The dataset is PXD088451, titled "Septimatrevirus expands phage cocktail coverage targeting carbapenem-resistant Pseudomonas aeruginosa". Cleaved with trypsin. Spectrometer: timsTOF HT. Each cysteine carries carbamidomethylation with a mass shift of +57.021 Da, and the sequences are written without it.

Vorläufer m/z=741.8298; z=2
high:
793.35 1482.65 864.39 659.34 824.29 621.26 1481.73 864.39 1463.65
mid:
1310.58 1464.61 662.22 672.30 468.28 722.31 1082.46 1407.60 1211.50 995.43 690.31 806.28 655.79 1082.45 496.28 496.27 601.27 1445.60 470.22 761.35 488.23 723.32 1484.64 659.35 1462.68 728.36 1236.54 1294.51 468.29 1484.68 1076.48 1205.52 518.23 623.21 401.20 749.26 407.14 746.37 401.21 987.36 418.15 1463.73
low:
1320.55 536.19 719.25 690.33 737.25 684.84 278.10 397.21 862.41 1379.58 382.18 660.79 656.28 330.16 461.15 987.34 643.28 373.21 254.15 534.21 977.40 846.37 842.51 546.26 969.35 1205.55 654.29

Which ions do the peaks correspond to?
621.26 = y5 | 722.31 = y6 | 793.35 = y7 | 864.39 = y8 | 995.43 = y9 | 1082.46 = y10 | 1211.50 = y11 | 1310.58 = y12 | 655.79 = y12^2 | 401.21 = b4 | 488.23 = b5 | 690.31 = b7 | 761.35 = b8 | 862.41 = b9 | 846.37 = y8-18 | 977.40 = y9-18 | 254.15 = b3-18 | 470.22 = b5-18 | 601.27 = b6-18 | 672.30 = b7-18 | 1482.65 = prec | 330.16 = internal TVE

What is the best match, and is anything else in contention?
ATVESMAATGEMER
Assignment confidence: near certain
Alternative assignments: n/a